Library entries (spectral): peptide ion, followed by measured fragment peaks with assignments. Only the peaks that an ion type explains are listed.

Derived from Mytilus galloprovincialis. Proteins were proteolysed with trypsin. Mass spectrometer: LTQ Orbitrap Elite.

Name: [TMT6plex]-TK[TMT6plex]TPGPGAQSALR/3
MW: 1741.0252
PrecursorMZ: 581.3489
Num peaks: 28
101.071 5 Q immonium
158.092 11 y(1)-NH3
175.119 53 y(1)
230.170 69 whole tag
271.176 12 y(2)-NH3
303.223 10 a(1)
331.218 15 b(1)
354.177 6 int PGAQ
446.272 9 y(4)
574.330 6 y(5)
645.365 6 y(6)
660.479 13 a(2)
702.389 26 y(7)
761.525 30 a(3)
782.411 6 y(8)-NH3
789.520 24 b(3)
799.443 27 y(8)
856.462 31 y(9)
936.492 13 y(10)-NH3
953.516 100 y(10)
1054.562 21 y(11)
1097.671 42 b(7)
1140.714 19 a(8)
1168.708 31 b(8)
1296.767 28 b(9)
1365.784 10 b(10)-H2O
1383.795 16 b(10)
1742.028 20 precursor
Assignment confidence: high

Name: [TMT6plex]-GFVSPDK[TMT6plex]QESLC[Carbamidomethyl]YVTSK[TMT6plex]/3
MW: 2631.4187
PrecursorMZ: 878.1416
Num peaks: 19
136.075 3 Y immonium
230.169 100 whole tag
259.194 6 a(1)
287.190 14 b(1)
376.273 12 y(1)
406.262 15 a(2)
434.256 31 b(2)
463.305 13 y(2)
505.329 12 a(3)
533.325 29 b(3)
564.350 31 y(3)
592.359 5 a(4)
620.357 20 b(4)
663.419 10 y(4)
767.414 7 b(10)++
826.476 13 y(5)
832.433 21 b(6)
986.507 13 y(6)
1533.812 7 b(10)
Assignment confidence: very high

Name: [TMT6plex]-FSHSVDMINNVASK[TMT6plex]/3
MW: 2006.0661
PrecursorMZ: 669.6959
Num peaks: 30
104.052 1 M immonium
110.071 6 H immonium
159.113 2 int SV-CO
187.108 1 int SV
225.098 1 int SH
229.093 4 int NN
230.170 21 whole tag
302.135 3 int SVD
349.243 2 a(1)
376.275 12 y(1)
377.238 4 b(1)
436.276 1 a(2)
463.308 18 y(2)
464.270 12 b(2)
516.333 1 y(3)-H2O
534.344 34 y(3)
573.336 16 a(3)
601.329 25 b(3)
633.413 7 y(4)
660.367 8 y(10)++
688.361 27 b(4)
747.456 5 y(5)
759.435 2 a(5)
769.417 3 b(5)-H2O
787.429 4 b(5)
844.475 2 y(6)-NH3
861.499 6 y(6)
884.442 7 b(6)-H2O
902.455 100 b(6)
1033.502 7 b(7)
Assignment confidence: very high

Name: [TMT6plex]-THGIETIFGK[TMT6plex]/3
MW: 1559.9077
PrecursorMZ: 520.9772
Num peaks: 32
102.054 3 E immonium
110.071 3 H immonium
120.081 16 F immonium
143.118 6 int GI-CO
171.113 2 int GI
195.088 1 int HG
213.087 4 int ET-H2O
230.170 21 whole tag
231.097 1 int ET
243.134 1 int IE
303.223 4 a(1)
319.695 6 b(4)++
331.218 12 b(1)
376.276 10 y(1)
433.298 51 y(2)
434.740 2 b(6)++
440.282 24 a(2)
468.277 42 b(2)
497.304 13 a(3)
507.290 2 b(3)-H2O
525.299 100 b(3)
580.366 59 y(3)
610.388 44 a(4)
638.383 13 b(4)
693.450 8 y(4)
739.429 7 a(5)
767.427 29 b(5)
794.499 4 y(5)
840.482 3 a(6)
850.462 19 b(6)-H2O
868.475 3 b(6)
923.538 2 y(6)
Assignment confidence: very high